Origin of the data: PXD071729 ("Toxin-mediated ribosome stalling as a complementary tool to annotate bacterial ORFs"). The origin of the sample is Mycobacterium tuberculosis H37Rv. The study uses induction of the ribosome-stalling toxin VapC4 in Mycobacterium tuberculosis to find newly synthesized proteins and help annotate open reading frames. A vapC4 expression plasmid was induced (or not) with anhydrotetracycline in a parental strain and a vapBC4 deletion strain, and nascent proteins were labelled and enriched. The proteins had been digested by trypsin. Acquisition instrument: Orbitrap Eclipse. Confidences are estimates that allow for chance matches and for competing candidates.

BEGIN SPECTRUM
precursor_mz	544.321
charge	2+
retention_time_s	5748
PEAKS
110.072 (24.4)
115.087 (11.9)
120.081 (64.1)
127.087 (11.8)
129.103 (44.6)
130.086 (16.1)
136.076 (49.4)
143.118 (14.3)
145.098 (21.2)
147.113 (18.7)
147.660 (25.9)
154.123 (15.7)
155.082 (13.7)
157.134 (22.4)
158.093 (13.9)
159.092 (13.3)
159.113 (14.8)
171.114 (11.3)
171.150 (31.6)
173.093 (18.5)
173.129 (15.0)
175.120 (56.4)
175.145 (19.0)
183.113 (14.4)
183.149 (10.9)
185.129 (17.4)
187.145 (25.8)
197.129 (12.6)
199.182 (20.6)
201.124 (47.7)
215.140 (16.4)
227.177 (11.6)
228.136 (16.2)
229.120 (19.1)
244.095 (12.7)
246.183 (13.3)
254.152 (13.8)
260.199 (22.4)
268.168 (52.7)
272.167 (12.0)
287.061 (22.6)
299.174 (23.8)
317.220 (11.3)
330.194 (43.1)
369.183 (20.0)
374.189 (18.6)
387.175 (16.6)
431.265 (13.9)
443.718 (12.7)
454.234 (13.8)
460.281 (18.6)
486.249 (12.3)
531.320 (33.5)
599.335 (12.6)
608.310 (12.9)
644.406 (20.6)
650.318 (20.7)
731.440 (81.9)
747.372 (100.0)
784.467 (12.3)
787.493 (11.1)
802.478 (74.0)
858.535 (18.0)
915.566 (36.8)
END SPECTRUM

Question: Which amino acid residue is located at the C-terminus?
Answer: K (lysine).

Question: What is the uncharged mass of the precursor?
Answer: 1086.627 Da, obtained as 2 × (m/z − 1.00728).

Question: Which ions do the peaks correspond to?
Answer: y1 +K 147.113 | y2 +L 260.199 | y4 +AE 460.281 | y5 +A 531.320 | y6 +L 644.406 | y7 +S 731.440 | y8 +A 802.478 | y9 +L 915.566 | b2 +AT 173.093 | y1-H2O 129.103 | y1-NH3 130.086 | y8-H2O 784.467 | b2-H2O 155.082 | b3-H2O 268.168 | a2 145.098

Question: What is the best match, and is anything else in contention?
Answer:
#1 ATLASLAAELK - 0.99

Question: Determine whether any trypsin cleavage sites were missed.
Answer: Count: 0.

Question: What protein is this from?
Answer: HTH-type transcriptional regulator Rv3575c (Rv3575c, P96857), residues 9 to 19.